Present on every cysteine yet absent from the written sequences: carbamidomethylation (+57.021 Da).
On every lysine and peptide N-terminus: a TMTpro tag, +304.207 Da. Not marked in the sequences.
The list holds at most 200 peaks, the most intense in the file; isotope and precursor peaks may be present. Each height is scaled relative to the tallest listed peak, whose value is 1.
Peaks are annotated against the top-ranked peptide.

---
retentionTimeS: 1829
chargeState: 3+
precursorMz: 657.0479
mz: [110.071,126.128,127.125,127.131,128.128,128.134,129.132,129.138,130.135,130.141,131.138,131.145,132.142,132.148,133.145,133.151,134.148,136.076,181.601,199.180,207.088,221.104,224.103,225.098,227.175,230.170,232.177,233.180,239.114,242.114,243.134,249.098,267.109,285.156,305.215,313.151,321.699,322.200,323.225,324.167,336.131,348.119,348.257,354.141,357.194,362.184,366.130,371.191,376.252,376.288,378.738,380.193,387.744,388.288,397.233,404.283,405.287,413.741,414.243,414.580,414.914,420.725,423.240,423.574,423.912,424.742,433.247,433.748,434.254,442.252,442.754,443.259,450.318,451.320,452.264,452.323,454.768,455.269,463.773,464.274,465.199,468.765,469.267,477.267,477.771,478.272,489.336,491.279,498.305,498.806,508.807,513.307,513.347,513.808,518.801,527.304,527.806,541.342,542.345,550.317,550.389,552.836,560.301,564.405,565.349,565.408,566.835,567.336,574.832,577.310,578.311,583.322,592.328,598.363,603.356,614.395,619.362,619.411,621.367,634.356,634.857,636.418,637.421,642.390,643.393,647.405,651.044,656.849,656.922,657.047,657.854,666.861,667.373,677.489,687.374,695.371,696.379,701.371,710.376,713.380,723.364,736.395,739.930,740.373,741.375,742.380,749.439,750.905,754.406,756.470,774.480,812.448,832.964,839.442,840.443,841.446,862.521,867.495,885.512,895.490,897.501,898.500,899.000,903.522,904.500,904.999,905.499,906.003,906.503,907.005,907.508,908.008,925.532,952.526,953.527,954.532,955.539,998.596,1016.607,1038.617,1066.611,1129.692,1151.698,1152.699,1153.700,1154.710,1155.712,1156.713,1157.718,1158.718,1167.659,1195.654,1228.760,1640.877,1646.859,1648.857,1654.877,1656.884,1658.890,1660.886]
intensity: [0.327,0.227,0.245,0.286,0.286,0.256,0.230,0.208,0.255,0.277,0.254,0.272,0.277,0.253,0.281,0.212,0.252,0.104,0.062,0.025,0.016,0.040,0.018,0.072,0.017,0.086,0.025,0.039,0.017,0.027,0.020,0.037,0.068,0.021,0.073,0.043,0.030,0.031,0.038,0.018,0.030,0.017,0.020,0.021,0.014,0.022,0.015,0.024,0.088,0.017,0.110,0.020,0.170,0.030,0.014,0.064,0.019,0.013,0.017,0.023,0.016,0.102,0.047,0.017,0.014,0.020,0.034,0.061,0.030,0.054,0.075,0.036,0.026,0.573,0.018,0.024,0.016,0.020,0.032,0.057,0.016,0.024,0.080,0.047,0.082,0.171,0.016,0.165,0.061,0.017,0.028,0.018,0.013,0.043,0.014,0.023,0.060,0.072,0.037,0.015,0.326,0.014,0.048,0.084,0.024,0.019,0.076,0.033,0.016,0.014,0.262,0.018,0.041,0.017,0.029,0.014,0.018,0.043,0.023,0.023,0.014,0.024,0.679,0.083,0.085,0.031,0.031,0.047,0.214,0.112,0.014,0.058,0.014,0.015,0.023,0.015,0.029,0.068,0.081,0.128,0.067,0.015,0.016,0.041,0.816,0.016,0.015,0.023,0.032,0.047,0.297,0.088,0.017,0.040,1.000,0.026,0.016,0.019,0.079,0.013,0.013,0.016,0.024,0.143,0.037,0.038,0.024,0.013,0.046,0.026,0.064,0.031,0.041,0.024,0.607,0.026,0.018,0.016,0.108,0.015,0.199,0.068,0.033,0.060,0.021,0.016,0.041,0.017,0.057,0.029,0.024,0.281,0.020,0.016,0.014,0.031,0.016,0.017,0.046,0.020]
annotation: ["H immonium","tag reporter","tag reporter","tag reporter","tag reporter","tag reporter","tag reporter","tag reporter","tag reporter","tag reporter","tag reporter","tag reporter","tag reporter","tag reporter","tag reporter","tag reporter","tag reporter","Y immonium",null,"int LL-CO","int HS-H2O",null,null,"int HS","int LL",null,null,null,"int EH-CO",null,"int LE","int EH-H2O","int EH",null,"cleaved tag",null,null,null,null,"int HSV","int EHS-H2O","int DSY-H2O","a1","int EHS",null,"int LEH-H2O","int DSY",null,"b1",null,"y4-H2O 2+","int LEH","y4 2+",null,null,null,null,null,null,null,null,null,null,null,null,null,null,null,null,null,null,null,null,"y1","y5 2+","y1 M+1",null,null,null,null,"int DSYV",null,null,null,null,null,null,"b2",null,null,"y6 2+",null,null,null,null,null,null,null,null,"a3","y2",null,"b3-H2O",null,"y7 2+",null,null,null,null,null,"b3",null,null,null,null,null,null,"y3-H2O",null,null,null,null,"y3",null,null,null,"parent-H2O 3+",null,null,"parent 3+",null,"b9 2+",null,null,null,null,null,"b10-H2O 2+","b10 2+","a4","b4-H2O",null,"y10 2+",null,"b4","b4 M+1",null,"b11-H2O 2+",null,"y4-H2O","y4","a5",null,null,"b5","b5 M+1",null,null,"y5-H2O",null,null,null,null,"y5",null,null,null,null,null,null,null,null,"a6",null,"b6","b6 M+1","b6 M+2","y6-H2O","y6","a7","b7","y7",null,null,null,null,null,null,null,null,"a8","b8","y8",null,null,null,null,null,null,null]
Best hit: ADSYVLLEHSVK, probability 99%
PTMs: only the fixed ones; Elemental formula: C77[13C]14H147N17[15N]4O26; Share of listed intensity explained: 74%; Source protein: Anaphase-promoting complex subunit 5 (Anapc5, Q8BTZ4); Protein positions: 340-351; Organism: Mus musculus

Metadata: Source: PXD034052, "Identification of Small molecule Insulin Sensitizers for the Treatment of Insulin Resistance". Taxon: Mus musculus. Reduction, alkylation, SP3 cleanup, trypsin/Lys-C digestion, TMTpro-16plex labelling, pooling, basic pH reverse-phase fractionation (24 fractions, 12 analysed), stage-tip desalting, LC-MS/MS on Orbitrap Eclipse. Recorded for this sample: multiplex: pooled TMTpro-16plex channels of mixed experimental conditions. Proteins were cut into peptides with trypsin. Instrument: Orbitrap Eclipse, HCD.